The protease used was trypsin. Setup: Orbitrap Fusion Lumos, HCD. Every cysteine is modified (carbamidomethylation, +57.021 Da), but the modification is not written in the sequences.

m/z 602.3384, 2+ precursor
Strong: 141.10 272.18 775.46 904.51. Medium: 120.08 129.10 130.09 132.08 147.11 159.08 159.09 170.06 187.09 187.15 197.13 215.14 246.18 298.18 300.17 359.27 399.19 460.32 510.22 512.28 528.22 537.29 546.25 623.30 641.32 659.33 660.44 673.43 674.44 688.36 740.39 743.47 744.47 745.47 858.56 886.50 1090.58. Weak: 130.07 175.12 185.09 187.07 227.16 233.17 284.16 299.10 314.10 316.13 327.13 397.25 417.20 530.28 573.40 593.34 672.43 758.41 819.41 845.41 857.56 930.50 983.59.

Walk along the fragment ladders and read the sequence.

The precursor appears at m/z 602.3384 with charge 2+; its neutral mass is 1202.662 Da.

The y series goes from the C-terminus, and its starting value is water plus a proton (19.018):
y1 147.11: +128.09 = K
y2 246.18: +99.07 = V
y3 359.27: +113.09 = L/I
y4 460.32: +101.05 = T
y5 573.40: +113.08 = L/I
y6 660.44: +87.04 = S
y7 775.46: +115.02 = D
y8 904.51: +129.05 = E
y9 1090.58: +186.07 = W
How far from the last y ion to MH+? 113.09 = L/I

The b-ion series, read from the N-terminus, with a start of 1.007 (one proton):
b2 300.17: +299.16 = a gap consistent with L/I + W
b ion 845.41: +545.24 = residues left unassigned
End of the b ladder to MH+ - H2O: 340.25 = residues left unassigned

The match is LWEDSLTLVK (calculated mass 1202.655 Da). The masses do not tell L from I, so that choice is not read from the ladders.

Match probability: 99%
Marked peaks:
147.11 → y1 +K
246.18 → y2 +V
359.27 → y3 +L
460.32 → y4 +T
573.40 → y5 +L
660.44 → y6 +S
775.46 → y7 +D
904.51 → y8 +E
1090.58 → y9 +W
300.17 → b2 +LW
845.41 → b7
129.10 → y1-H2O
130.09 → y1-NH3
886.50 → y8-H2O
537.29 → y9-NH3^2
272.18 → a2
593.34 → prec-H2O^2
187.15 → internal LT-CO
197.13 → internal LT-H2O
215.14 → internal LT
316.13 → internal WE
417.20 → internal DSLT
159.09 → immonium W